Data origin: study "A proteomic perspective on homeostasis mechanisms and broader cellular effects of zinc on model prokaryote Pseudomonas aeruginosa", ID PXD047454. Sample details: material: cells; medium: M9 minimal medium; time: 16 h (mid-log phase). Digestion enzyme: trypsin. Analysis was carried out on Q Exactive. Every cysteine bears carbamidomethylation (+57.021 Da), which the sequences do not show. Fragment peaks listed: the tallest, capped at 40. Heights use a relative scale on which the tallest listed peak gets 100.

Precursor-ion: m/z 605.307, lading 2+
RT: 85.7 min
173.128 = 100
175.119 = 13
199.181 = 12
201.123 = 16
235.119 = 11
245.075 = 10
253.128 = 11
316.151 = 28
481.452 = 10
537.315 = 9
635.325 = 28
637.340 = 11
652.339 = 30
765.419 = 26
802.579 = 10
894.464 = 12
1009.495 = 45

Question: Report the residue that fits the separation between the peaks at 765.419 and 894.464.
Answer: For a gap of 129.045, the match is glutamate (E), with residue mass 129.043.

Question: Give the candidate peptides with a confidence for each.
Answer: SLDEIDSFRK (0.99)

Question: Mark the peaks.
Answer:
173.128,a2
201.123,b2
245.075,int. DE
316.151,b3
537.315,y4
635.325,y5-NH3
652.339,y5
765.419,y6
894.464,y7
1009.495,y8

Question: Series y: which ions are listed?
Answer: y4, y5, y6, y7 and y8.

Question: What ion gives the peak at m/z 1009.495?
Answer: m/z 1009.495, ion y8, the last 8 residues (DEIDSFRK), charge 1+.